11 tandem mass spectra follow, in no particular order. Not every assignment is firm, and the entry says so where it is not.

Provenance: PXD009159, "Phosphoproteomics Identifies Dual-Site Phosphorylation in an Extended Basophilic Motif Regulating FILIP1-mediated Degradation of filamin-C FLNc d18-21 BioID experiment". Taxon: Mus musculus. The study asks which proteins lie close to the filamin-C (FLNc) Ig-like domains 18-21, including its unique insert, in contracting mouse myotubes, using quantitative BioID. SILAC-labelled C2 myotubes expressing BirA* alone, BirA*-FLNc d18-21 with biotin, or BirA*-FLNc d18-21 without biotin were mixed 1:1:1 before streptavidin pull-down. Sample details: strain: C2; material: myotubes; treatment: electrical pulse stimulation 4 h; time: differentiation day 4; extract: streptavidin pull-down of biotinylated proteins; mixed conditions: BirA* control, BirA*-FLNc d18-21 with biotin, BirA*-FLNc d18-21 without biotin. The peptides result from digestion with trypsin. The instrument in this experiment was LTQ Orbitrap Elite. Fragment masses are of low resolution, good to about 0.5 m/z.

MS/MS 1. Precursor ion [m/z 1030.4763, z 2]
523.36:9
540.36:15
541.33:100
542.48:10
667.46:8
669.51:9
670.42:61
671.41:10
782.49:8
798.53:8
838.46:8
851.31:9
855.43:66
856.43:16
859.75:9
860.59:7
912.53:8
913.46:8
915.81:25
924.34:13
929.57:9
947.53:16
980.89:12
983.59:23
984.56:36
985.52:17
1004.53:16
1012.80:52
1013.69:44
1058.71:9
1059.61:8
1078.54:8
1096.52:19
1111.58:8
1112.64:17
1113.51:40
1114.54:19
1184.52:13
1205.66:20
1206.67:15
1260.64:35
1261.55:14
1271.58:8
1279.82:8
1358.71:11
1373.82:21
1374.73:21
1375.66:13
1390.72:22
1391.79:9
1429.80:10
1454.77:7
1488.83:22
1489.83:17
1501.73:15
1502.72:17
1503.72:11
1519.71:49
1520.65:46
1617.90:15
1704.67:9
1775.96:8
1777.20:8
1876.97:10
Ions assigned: y5 (541.33); y6 (670.42); y7 (798.53); y8 (855.43); y9 (984.56); y10 (1113.51); y11 (1260.64); y12 (1374.73); y13 (1488.83); y14 (1617.90); b8 (947.53); b10 (1205.66); b12 (1390.72); b13 (1519.71); y5-H2O (523.36); y8-NH3 (838.46); y10-NH3 (1096.52); b6-NH3 (669.51); b7-H2O (782.49); b8-H2O (929.57); b13-H2O (1501.73); b13-NH3 (1502.72); y5 M+1 (542.48); y6 M+1 (671.41); y8 M+1 (856.43); y9 M+1 (985.52); y10 M+1 (1114.54); b10 M+1 (1206.67); y11 M+1 (1261.55); y12 M+1 (1375.66); b12 M+1 (1391.79); y13 M+1 (1489.83); b13-NH3 M+1 (1503.72); b13 M+1 (1520.65)
Call: VLETENNFEEGQEPSATR[Label:13C(6)15N(4)] (almost certain, 99%)
Theoretical neutral mass: 2058.9370 Da; Intensity explained: 66%; Taxon: Mus musculus

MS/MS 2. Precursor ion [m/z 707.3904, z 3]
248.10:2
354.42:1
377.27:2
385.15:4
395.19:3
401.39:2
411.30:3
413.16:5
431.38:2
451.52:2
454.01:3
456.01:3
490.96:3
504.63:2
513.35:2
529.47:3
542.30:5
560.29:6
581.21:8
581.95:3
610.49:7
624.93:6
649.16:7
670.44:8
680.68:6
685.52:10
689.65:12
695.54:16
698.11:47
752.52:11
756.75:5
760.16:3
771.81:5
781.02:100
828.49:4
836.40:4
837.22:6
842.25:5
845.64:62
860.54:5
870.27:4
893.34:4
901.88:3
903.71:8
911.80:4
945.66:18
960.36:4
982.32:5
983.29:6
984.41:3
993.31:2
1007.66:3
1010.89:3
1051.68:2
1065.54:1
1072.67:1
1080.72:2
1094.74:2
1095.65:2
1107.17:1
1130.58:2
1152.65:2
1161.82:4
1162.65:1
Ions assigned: y10 (1161.82); y14 2+ (752.52); y15 2+ (781.02); y16 2+ (845.64); y18 2+ (945.66); b5 (560.29); b9 (860.54); y3-NH3 (411.30); b4-H2O (413.16); b5-H2O (542.30); b7-H2O (670.44); y10 M+1 (1162.65)
Call: ETSLEGATAVPLEIPPSHK[Label:13C(6)15N(2)]K[Label:13C(6)15N(2)] (highly likely, 90%)
Theoretical neutral mass: 2119.1496 Da; Intensity explained: 48%; Taxon: Mus musculus

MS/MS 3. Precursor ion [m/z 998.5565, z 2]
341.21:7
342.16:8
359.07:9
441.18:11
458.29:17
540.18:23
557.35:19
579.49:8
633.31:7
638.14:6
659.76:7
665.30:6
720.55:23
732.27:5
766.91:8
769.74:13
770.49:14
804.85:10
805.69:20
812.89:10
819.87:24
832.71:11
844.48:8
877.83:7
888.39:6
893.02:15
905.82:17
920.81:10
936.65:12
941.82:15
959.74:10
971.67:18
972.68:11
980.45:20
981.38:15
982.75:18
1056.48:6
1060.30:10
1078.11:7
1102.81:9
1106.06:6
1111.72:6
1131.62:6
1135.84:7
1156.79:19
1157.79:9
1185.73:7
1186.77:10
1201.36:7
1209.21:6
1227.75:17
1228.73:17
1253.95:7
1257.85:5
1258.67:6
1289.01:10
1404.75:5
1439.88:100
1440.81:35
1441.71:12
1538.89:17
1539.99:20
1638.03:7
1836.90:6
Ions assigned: y11 (1156.79); y12 (1227.75); y14 (1439.88); y14 2+ (720.55); y15 (1538.89); y16 (1638.03); y17 2+ (893.02); y18 2+ (941.82); b3 (359.07); b4 (458.29); b5 (557.35); b3-H2O (341.21); b3-NH3 (342.16); b4-NH3 (441.18); b5-NH3 (540.18); b10-NH3 (1056.48); y11 M+1 (1157.79); y14 M+1 (1440.81); y15 M+1 (1539.99)
Call: NPFVVPDAPK[Label:13C(6)15N(2)]APEVTAVTK[Label:13C(6)15N(2)] (highly likely, 90%)
Theoretical neutral mass: 1995.1012 Da; Intensity explained: 46%; Taxon: Mus musculus

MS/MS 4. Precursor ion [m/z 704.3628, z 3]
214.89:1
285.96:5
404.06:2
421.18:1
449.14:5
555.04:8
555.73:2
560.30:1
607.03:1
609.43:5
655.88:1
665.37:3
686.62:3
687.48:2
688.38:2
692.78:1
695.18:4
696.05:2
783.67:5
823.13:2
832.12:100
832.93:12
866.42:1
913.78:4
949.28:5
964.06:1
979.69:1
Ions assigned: y15 2+ (783.67); y16 2+ (832.12); y16 3+ (555.04); y17 2+ (913.78); y18 2+ (949.28); b3 (285.96); b4 (449.14)
Call: DVAYPPGPPSNAHVTDTTK[Label:13C(6)15N(2)]K[Label:13C(6)15N(2)] (highly likely, 90%)
Theoretical neutral mass: 2110.0666 Da; Intensity explained: 73%; Taxon: Mus musculus

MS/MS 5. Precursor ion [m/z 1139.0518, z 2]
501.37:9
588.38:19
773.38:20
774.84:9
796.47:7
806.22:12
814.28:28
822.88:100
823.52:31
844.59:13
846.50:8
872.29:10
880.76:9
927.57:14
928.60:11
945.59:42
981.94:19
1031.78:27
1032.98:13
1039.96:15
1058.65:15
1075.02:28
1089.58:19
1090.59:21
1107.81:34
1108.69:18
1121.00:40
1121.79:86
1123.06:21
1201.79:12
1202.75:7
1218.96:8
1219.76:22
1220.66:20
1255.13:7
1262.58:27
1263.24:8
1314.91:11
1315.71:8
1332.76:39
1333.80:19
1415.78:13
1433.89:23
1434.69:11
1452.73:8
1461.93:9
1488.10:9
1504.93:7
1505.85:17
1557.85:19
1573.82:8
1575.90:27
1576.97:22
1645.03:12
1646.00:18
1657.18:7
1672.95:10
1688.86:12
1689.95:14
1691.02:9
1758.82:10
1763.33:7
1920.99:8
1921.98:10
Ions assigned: y5 (501.37); y6 (588.38); y8 (773.38); y9 (844.59); y10 (945.59); y11 (1058.65); y15 (1573.82); y16 (1645.03); y16 2+ (822.88); y17 2+ (880.76); b9 (927.57); b10 (1090.59); b11 (1219.76); b12 (1332.76); b13 (1433.89); b14 (1504.93); b15 (1575.90); b16 (1689.95); b19 (1920.99); b13-H2O (1415.78); b15-H2O (1557.85); b16-NH3 (1672.95); b11 M+1 (1220.66); b13 M+1 (1434.69); b15 M+1 (1576.97); b16 M+1 (1691.02); b19 M+1 (1921.98)
Call: ESVTTDAGR[Label:13C(6)15N(4)]YEITAANSSGTTK[Label:13C(6)15N(2)] (almost certain, 99%)
Theoretical neutral mass: 2276.0887 Da; Intensity explained: 46%; Taxon: Mus musculus

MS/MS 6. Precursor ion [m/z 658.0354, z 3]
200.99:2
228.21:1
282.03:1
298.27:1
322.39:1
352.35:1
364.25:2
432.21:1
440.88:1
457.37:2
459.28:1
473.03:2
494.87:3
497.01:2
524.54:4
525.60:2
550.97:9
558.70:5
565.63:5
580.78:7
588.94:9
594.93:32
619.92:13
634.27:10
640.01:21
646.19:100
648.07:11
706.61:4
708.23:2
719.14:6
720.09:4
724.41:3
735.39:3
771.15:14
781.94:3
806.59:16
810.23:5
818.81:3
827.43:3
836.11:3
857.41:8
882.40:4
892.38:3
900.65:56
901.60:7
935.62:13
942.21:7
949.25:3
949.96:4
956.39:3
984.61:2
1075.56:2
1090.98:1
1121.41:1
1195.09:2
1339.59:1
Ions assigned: y10 2+ (550.97); y13 2+ (706.61); y14 2+ (771.15); y15 2+ (806.59); y17 2+ (900.65); y18 3+ (634.27); y17-H2O 3+ (594.93); y18-H2O 2+ (942.21)
Call: ATSTAELVVQGEEVVPAK[Label:13C(6)15N(2)]K[Label:13C(6)15N(2)] (highly likely, 90%)
Theoretical neutral mass: 1971.0859 Da; Intensity explained: 34%; Taxon: Mus musculus

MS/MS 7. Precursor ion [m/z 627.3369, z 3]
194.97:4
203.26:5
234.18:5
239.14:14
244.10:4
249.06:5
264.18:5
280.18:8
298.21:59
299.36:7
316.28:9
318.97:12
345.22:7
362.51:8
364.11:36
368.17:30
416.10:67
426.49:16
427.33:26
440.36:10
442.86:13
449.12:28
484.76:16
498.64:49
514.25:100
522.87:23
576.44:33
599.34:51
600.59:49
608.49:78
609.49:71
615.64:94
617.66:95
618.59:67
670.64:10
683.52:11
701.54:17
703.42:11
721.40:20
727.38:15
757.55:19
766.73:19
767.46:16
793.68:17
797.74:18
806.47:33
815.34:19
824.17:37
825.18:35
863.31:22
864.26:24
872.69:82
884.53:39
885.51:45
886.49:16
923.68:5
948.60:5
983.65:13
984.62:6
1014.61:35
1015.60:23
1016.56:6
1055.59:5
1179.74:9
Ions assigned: y3 (368.17); y6 (721.40); y7 (884.53); y7 2+ (442.86); y8 (983.65); y10 (1179.74); y13 2+ (766.73); y14 2+ (824.17); y15 2+ (872.69); b2 (234.18); b6 (701.54); b8 2+ (449.12); b9 2+ (498.64); b14 2+ (806.47); y6-H2O (703.42); b6-H2O (683.52); b8-H2O 2+ (440.36); b15 2+ or y15-H2O 2+ (863.31); y8 M+1 (984.62)
Call: K[Label:13C(6)15N(2)]PDSK[Label:13C(6)15N(2)]EPVVYDTHVNK[Label:13C(6)15N(2)] (almost certain, 99%)
Theoretical neutral mass: 1878.9902 Da; Intensity explained: 26%; Taxon: Mus musculus

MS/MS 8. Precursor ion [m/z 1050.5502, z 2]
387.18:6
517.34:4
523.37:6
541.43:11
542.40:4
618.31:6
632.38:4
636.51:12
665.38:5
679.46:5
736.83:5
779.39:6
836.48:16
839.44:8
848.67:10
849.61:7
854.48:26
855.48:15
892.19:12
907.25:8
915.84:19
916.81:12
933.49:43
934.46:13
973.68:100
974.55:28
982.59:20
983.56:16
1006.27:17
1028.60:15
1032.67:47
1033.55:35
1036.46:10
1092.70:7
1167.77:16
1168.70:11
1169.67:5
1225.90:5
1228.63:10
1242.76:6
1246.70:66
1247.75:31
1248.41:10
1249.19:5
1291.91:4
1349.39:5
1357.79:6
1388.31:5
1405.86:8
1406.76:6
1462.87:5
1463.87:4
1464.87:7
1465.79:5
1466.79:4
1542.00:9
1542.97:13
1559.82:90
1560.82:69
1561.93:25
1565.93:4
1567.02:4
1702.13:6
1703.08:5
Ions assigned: y5 (636.51); y8 (933.49); y11 (1246.70); y13 (1462.87); y14 (1559.82); y15 2+ (848.67); y16 2+ (892.19); b5 (541.43); b8 (854.48); b11 (1167.77); b14 (1464.87); b15 (1565.93); b16 (1702.13); b18 2+ (973.68); y4-H2O (517.34); y5-H2O (618.31); y11-H2O (1228.63); y12-H2O (1357.79); y12-H2O 2+ (679.46); y15-H2O 2+ (839.44); b4-H2O (387.18); b5-H2O (523.37); y7 or b8-H2O (836.48); b5 M+1 (542.40); b8 M+1 (855.48); y8 M+1 (934.46); b11 M+1 (1168.70); y11 M+1 (1247.75); y13 M+1 (1463.87); b14 M+1 (1465.79); y14 M+1 (1560.82); b15 M+1 (1567.02); b16 M+1 (1703.08)
Call: FGLSK[Label:13C(6)15N(2)]PSEPSEPTVTK[Label:13C(6)15N(2)]EDK[Label:13C(6)15N(2)] (almost certain, 99%)
Theoretical neutral mass: 2099.0849 Da; Intensity explained: 63%; Taxon: Mus musculus

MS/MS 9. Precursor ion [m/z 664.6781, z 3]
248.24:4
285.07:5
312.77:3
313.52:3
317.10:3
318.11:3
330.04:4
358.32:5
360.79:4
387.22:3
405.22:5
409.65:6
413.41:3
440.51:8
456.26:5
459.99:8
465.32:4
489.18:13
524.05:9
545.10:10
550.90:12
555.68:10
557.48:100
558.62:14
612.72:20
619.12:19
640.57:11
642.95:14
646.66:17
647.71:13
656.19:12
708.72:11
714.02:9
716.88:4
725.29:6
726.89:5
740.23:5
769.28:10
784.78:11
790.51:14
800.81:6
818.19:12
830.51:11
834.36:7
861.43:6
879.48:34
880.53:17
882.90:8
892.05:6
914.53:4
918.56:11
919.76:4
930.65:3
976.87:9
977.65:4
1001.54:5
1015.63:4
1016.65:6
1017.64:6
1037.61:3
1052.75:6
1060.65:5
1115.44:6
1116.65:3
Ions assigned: -
Call: no reliable match

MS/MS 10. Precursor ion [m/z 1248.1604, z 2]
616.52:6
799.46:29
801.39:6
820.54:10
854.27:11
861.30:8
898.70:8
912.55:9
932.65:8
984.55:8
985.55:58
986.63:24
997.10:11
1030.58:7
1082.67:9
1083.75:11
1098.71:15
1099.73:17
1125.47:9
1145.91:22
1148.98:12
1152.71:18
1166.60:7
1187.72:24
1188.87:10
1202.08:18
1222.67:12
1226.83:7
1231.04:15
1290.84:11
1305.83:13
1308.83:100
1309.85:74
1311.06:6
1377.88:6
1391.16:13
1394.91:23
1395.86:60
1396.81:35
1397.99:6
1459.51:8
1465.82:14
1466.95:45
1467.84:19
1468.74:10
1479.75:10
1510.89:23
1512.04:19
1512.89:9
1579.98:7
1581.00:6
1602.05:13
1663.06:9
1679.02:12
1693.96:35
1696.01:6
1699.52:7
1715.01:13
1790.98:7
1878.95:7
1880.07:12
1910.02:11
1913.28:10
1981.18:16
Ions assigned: y7 (799.46); y8 (898.70); y9 (985.55); y10 (1098.71); y12 (1308.83); y13 (1395.86); y14 (1466.95); y16 (1693.96); y17 (1880.07); y18 (1981.18); b6 (616.52); b11 (1187.72); b14 (1510.89); b18 (1910.02); y12-H2O (1290.84); y13-H2O (1377.88); b10-H2O (1082.67); b10-NH3 (1083.75); b16-H2O (1679.02); y9 M+1 (986.63); b11 M+1 (1188.87); y12 M+1 (1309.85); y13 M+1 (1396.81); y14 M+1 (1467.84); b14 M+1 (1512.04)
Call: LNVTSTWNLASPLLSVNVDGTQR[Label:13C(6)15N(4)] (almost certain, 99%)
Theoretical neutral mass: 2494.3055 Da; Intensity explained: 62%; Taxon: Mus musculus

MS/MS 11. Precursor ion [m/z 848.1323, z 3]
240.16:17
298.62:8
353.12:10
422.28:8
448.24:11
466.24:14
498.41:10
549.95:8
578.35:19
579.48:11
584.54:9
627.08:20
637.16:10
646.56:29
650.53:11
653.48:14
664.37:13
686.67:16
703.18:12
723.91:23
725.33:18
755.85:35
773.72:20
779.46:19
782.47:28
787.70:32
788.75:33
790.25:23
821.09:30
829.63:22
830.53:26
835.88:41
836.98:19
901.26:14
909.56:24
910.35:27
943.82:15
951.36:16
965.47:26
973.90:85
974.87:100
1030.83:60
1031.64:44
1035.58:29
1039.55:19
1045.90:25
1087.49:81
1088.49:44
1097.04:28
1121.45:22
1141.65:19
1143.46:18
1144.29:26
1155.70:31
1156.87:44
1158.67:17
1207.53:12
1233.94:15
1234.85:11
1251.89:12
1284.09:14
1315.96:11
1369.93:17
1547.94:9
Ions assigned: y4 (498.41); y10 (1155.70); y11 2+ (646.56); y12 2+ (703.18); y14 2+ (787.70); y16 2+ (909.56); y17 2+ (973.90); y18 2+ (1030.83); y19 2+ (1087.49); y20 2+ (1143.46); y22 2+ (1207.53); b7 (725.33); b12 (1251.89); b15 2+ (835.88); b3-NH3 (240.16); b4-NH3 (353.12); b5-NH3 (466.24); b6-H2O or y10 2+ (578.35)
Call: QGALLLEQDGIIK[Label:13C(6)15N(2)]PWMGGEISLR[Label:13C(6)15N(4)] (almost certain, 99%)
Theoretical neutral mass: 2541.3744 Da; Intensity explained: 34%; Taxon: Escherichia coli